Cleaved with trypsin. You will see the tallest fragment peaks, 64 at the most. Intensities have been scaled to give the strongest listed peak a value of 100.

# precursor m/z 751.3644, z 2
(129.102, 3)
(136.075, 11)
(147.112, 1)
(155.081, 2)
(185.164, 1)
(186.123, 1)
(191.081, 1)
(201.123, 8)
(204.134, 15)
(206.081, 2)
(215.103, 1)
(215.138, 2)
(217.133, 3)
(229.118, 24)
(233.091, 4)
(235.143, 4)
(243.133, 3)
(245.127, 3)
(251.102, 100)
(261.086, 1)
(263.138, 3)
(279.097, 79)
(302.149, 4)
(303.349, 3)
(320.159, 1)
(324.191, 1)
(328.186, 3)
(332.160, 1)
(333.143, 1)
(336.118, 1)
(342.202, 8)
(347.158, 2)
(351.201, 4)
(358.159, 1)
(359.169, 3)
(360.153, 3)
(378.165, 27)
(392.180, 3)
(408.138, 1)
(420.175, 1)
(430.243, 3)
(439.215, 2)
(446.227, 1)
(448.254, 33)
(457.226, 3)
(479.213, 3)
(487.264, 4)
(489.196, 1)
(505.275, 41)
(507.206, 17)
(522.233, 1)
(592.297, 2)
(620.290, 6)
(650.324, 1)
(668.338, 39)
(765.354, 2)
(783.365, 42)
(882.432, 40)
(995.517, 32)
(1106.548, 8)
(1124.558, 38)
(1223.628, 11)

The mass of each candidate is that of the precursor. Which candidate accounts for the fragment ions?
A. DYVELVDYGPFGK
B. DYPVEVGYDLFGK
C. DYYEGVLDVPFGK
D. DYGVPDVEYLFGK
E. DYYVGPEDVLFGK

Which one? A, DYVELVDYGPFGK. Matched fragment ions of the b and y series: 15 for A, 5 for B, 6 for C, 6 for D and 5 for E.

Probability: 99%
Identified fragments:
251.102  a_2+
279.097  b_2+
783.365  y_7+
505.275  y_5+
882.432  y_8+
668.338  y_6+
1124.558  y_10+
448.254  y_4+
995.517  y_9+
378.165  b_3+
229.118  internal VE
507.206  b_4+
204.134  y_2+
1223.628  y_11+
136.075  imm Y
201.123  internal VE-CO
1106.548  y_10-H2O+
342.202  internal VEL
620.290  b_5+
351.201  y_3+
302.149  internal GPF
235.143  internal YV-CO
245.127  internal PF
457.226  internal ELVD
129.102  y_1-H2O+
392.180  internal YVE
430.243  y_4-H2O+
360.153  b_3-H2O+
243.133  internal EL
359.169  internal GPFG
217.133  internal PF-CO
479.213  a_4+
328.186  internal LVD
263.138  internal YV
592.297  a_5+
765.354  y_7-H2O+
215.138  internal EL-CO
155.081  internal GP
489.196  b_4-H2O+
336.118  internal DYG
186.123  y_2-H2O+
215.103  internal VD
324.191  internal VEL-H2O
147.112  y_1+
261.086  b_2-H2O+